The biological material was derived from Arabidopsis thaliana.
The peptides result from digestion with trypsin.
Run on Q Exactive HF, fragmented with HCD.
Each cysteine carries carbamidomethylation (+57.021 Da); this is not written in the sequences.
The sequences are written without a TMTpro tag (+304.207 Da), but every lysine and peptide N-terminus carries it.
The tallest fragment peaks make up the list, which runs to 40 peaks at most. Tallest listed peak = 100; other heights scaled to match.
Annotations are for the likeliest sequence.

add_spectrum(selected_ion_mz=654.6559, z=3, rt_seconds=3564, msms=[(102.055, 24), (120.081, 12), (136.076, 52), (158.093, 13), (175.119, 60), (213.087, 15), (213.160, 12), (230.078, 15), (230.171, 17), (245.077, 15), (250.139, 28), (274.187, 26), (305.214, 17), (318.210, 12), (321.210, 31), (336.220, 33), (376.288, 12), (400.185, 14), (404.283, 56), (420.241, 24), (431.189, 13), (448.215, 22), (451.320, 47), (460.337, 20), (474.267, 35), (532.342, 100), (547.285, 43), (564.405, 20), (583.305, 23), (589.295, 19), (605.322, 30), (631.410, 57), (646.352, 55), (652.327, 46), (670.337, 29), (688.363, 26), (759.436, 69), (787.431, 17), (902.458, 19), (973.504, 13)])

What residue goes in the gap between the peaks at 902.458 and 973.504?
That is a gap of 71.046, so it matches alanine (A) (residue mass 71.037).

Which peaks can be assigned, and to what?
y1 +R 175.119, y2 +V 274.187, y4 +AE 474.267, y5 +D 589.295, y6 +V 688.363, y7 +V 787.431, y8 +D 902.458, y9 +A 973.504, b1 +D 420.241, b2 +Y 583.305, b3 +S 670.337, y1-NH3 158.093, b3-H2O 652.327, imm. E 102.055, imm. Y 136.076, cleaved tag 305.214

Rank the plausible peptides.
DYSM[Oxidation]ATADVVDAEVR
Reliability: 99%
Likely also present: VQVENDNVLVVSGER, 3+, precursor 654.36. Ions: y4 448.215, b2 532.342, y5 547.285, b3 631.410, y6 646.352, y7 759.436